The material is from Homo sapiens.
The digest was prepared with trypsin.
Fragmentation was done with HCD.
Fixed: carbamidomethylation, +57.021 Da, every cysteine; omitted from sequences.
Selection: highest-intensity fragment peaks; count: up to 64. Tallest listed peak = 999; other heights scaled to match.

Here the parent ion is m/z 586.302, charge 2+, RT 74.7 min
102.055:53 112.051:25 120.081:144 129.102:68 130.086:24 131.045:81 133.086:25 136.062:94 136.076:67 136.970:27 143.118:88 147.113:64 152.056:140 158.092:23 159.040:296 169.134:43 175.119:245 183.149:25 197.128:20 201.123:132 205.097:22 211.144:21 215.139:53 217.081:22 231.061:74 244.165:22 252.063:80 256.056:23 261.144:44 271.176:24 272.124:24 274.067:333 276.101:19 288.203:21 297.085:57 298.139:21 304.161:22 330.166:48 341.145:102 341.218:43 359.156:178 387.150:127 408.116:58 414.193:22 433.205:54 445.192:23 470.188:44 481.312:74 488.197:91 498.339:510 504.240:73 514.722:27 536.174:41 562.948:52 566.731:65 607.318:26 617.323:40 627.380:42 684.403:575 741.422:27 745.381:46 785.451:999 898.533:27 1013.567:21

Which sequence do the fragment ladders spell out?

Neutral mass 1170.589 Da (precursor m/z 586.302, 2+).

Take water plus a proton (19.018) as the start and read the y series from the C-terminus:
y1 175.119: +156.101 = R
y2 288.203: +113.084 = L/I
y4 498.339: +210.136 = possibly L/I + P
y5 627.380: +129.041 = E
y6 684.403: +57.023 = G
y7 785.451: +101.048 = T
y8 898.533: +113.082 = L/I
y9 1013.567: +115.034 = D
From the final y ion to the full peptide (MH+): 158.03 = D with the terminal +43.01

The b ladder begins at 1.007 (a proton) and is read from the N-terminus:
b1 159.040: +158.033 = D with the terminal +43.01
b2 274.067: +115.027 = D
b3 387.150: +113.083 = L/I
b4 488.197: +101.047 = T

Result: [Carbamyl]-DDLTGE[210.136 Da]LR, incomplete where a mass is shown. Leu and Ile weigh the same, so both are written L.

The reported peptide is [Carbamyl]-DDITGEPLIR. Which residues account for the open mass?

210.136 Da is PL, whose residues add up to 210.137.
The peptide's calculated mass is 1170.588 Da.

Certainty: confident
Explained peaks: {"y1": 175.119, "y2": 288.203, "y4": 498.339, "y5": 627.380, "y6": 684.403, "y7": 785.451, "y8": 898.533, "y9": 1013.567, "b1": 159.040, "b2": 274.067, "b3": 387.150, "b4": 488.197, "y1-NH3": 158.092, "y2-NH3": 271.176, "y4-NH3": 481.312, "b2-H2O": 256.056, "b4-H2O": 470.188, "a1": 131.045, "a3": 359.156, "internal PL-CO": 183.149, "internal IT-H2O": 197.128, "internal PL": 211.144, "internal IT": 215.139, "internal DIT": 330.166, "imm E": 102.055}